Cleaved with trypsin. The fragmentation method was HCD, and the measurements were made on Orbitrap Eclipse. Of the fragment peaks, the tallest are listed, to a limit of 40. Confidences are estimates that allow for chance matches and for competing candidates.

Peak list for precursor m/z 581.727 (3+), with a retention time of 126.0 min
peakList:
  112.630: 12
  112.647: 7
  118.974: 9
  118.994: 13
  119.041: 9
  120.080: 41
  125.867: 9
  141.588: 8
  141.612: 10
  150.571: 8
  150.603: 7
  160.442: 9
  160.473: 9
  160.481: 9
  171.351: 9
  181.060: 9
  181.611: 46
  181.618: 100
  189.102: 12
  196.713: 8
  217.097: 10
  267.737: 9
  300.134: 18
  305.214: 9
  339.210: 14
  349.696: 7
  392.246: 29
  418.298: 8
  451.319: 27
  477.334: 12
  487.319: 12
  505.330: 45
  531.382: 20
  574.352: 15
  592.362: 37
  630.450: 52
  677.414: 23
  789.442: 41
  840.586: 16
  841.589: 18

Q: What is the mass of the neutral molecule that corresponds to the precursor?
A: Taking the proton mass 1.00728 off the m/z and then multiplying by 3 gives 1742.159 Da.

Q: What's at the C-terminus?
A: Lysine [K].

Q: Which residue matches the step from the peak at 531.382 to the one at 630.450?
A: Observed difference: 99.068. Matching residue: valine (V). Residue mass: 99.068.

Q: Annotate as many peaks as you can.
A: 451.32 [y1]; 677.41 [y3]; 339.21 [y3^2]; 418.30 [b1]; 531.38 [b2]; 630.45 [b3]; 840.59 [b5]; 305.21 [tag ion]

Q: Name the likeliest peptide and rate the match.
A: [+304.2071]-LLVPILLPEK[+304.2071]
Match confidence: very high, 99%

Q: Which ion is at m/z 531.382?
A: The peak at m/z 531.382 is assigned to b2, which represents the first 2 residues (LL), charge 1+.